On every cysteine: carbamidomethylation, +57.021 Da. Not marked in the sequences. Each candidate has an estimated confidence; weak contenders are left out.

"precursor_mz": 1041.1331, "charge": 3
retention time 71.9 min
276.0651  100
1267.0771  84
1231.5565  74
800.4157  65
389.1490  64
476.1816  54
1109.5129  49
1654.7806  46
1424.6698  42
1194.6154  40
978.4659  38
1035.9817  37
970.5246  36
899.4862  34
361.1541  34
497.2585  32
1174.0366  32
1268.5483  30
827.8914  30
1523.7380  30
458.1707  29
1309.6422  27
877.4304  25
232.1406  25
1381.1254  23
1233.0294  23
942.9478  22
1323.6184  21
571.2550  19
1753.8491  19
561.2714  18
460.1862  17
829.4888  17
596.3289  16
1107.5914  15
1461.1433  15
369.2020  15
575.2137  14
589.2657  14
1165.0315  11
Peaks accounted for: [(232.1406, "y_2+"), (276.0651, "internal CD"), (361.1541, "b_3+"), (369.2020, "y_3+"), (389.1490, "internal ICD"), (458.1707, "b_4-H2O+"), (460.1862, "internal CDLA"), (476.1816, "b_4+"), (497.2585, "y_5+"), (561.2714, "a_5+"), (571.2550, "b_5-H2O+"), (589.2657, "b_5+"), (596.3289, "y_6+"), (800.4157, "y_8+"), (827.8914, "y_16++"), (877.4304, "y_17++"), (899.4862, "y_9+"), (942.9478, "y_18++"), (970.5246, "y_10+"), (978.4659, "y_19++"), (1035.9817, "y_20++"), (1107.5914, "y_11+"), (1109.5129, "y_21++"), (1165.0315, "y_22-H2O++"), (1174.0366, "y_22++"), (1194.6154, "y_12+"), (1231.5565, "y_23++"), (1267.0771, "y_24++"), (1309.6422, "y_13+"), (1323.6184, "y_25++"), (1381.1254, "y_26++"), (1424.6698, "y_14+"), (1461.1433, "y_27++"), (1523.7380, "y_15+"), (1654.7806, "y_16+"), (1753.8491, "y_17+")]
Peptide call: SICDLADEFDAMVMVDDSHAVGFVGAHGR
Match confidence: firm
Modified residues: only the fixed ones | Chemical formula: C132H201N37O45S3 | Theoretical neutral mass: 3120.3739 Da | Precursor error: +1.1 ppm | Matched intensity: 94% | Protein: 2-amino-3-ketobutyrate coenzyme A ligase (kbl, A0A6L9JRC1) | Organism: Photorhabdus laumondii | Measured neutral mass: 3120.377 Da

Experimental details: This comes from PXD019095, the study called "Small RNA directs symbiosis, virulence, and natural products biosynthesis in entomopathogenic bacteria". The sample was obtained from Photorhabdus laumondii. The digestion used trypsin. These spectra were measured on Q Exactive.